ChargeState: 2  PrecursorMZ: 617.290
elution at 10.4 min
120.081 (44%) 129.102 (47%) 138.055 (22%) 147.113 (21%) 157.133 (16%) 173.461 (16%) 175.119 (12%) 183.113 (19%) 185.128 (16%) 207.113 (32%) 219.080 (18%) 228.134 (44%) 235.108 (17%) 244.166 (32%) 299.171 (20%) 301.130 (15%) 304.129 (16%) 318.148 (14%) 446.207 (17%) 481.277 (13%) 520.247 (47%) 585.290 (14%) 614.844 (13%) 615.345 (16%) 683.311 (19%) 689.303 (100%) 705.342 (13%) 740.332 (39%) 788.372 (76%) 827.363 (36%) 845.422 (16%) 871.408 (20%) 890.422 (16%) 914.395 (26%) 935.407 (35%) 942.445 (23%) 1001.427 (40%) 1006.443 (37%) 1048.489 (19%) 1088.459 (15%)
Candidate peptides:
  GAVAM[Oxidation]VGC[Carbamidomethyl]NNPK, probability 99%
Mods: oxidation on M5 and carbamidomethylation on C8 | Calculated mass: 1232.5642 Da | Backbone bonds with an ion: 6 of 11 | Precursor neutral mass: 1232.565 Da | Order taken from the database: G1-V3, G7-N10
Peak annotations: y1-H2O 129.102, y1 147.113, b3 228.134, y2 244.166, b4 299.171, int. VAM[Oxidation] 318.148, b5 446.207, b6-CH4SO 481.277, precursor-CH4SO++ 585.290, y6 689.303, y7 788.372, y8-CH4SO 871.408, y8 935.407, y9-CH4SO 942.445, y9 1006.443
Probably co-isolated: FSSSSGYGGGSSR, 2+, precursor 618.27. Ions: y1 175.119, b2 235.108, y6 520.247, y7 683.311, y8 740.332, y9 827.363, y10 914.395, y11 1001.427, y12 1088.459

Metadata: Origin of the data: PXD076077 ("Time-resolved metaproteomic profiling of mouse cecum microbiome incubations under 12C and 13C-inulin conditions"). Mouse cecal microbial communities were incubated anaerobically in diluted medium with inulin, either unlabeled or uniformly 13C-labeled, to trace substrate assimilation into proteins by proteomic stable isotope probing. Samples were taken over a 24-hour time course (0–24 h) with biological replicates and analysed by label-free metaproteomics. Digestion was done with trypsin. The fragmentation method was HCD, and the measurements were made on Orbitrap Fusion.